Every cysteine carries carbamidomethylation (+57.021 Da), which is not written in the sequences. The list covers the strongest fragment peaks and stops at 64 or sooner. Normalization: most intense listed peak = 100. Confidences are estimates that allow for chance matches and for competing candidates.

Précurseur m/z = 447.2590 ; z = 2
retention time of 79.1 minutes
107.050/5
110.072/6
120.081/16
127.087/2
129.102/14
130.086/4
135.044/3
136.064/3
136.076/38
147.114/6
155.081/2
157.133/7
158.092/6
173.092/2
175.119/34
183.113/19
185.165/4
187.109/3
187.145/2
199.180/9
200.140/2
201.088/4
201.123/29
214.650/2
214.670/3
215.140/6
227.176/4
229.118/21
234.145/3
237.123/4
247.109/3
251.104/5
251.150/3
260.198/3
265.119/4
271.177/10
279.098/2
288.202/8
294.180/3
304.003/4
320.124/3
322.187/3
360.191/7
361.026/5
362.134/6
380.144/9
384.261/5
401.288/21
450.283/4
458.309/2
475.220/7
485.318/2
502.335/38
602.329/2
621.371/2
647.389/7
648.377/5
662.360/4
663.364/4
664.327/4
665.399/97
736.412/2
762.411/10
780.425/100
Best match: IDYTLLR
Conf.: almost certain
Close rivals: none found
Modifications: none; Elemental formula: C41H68N10O12; Calculated mass: 892.5018 Da; Bond coverage: 6 of 6; Source protein: Protein hydE (HCBAA847_0797, A0AAI8MM38); Protein's organism: Helicobacter cinaedi; Measured neutral mass: 892.503 Da
Explained peaks: 175.119 = y1 +R; 288.202 = y2 +L; 401.288 = y3 +L; 502.335 = y4 +T; 665.399 = y5 +Y; 780.425 = y6 +D; 229.118 = b2 +ID; 158.092 = y1-NH3; 271.177 = y2-NH3; 384.261 = y3-NH3; 647.389 = y5-H2O; 648.377 = y5-NH3; 762.411 = y6-H2O; 475.220 = b4-H2O; 201.123 = a2; 187.145 = int TL-CO; 199.180 = int LL-CO; 215.140 = int TL; 227.176 = int LL; 237.123 = int YT-CO; 247.109 = int YT-H2O; 251.104 = int DY-CO; 265.119 = int YT; 279.098 = int DY; 362.134 = int DYT-H2O; 380.144 = int DYT; 136.076 = immonium Y

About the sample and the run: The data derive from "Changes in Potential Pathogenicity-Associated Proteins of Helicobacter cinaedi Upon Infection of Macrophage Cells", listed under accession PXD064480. The sample derives from Helicobacter cinaedi CCUG 18818 = ATCC BAA-847. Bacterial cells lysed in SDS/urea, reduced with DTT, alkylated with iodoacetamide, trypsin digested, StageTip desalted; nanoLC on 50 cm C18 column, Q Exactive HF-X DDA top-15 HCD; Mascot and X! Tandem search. The sample: strain: ATCC BAA-847. Digested with trypsin.